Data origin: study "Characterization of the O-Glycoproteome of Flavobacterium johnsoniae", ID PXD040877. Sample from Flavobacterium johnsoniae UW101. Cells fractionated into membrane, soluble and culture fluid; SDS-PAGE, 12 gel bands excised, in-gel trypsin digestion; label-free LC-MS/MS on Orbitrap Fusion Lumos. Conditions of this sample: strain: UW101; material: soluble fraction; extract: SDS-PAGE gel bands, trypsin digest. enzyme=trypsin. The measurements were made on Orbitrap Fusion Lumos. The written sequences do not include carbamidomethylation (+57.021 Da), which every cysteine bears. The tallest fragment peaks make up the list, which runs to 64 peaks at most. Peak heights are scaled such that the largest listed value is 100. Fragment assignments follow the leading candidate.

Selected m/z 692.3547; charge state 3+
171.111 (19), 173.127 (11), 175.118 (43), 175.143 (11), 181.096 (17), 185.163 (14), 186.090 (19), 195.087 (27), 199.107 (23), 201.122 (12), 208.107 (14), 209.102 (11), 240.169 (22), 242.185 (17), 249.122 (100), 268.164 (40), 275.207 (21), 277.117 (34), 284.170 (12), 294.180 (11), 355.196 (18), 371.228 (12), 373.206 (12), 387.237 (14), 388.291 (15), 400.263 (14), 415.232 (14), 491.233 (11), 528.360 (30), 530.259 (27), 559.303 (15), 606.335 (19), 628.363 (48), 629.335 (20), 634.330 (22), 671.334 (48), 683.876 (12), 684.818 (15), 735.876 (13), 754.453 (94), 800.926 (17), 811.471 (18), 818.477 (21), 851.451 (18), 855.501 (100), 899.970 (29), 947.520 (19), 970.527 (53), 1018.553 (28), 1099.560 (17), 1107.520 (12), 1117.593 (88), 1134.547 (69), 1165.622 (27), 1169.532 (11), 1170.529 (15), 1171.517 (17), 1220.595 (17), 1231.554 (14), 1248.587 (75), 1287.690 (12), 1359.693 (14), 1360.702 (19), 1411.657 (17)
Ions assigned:
m/z 275.207: y2 +KK
m/z 388.291: y3 +L
m/z 818.477: y7
m/z 947.520: y8 +E
m/z 1018.553: y9 +A
m/z 1165.622: y10 +F
m/z 1359.693: y12 +GH
m/z 800.926: y14++ +IQ
m/z 851.451: y15++ +T
m/z 899.970: y16++ +P
m/z 277.117: b2 +FE
m/z 735.876: y13-NH3++
m/z 249.122: a2
m/z 371.228: int(ELK)
m/z 634.330: int(PTIQGH)
m/z 1360.702: y12 M+1
Proposed sequence: FEPTIQGHFAEGMLELKK, probability 99%
PTMs: none
Formula: C95H147N23O27S
Calculated monoisotopic mass: 2074.0557 Da
Mass error: -6.5 ppm
Intensity explained: 24%
Bond coverage: 10 of 17
Taxon: Flavobacterium johnsoniae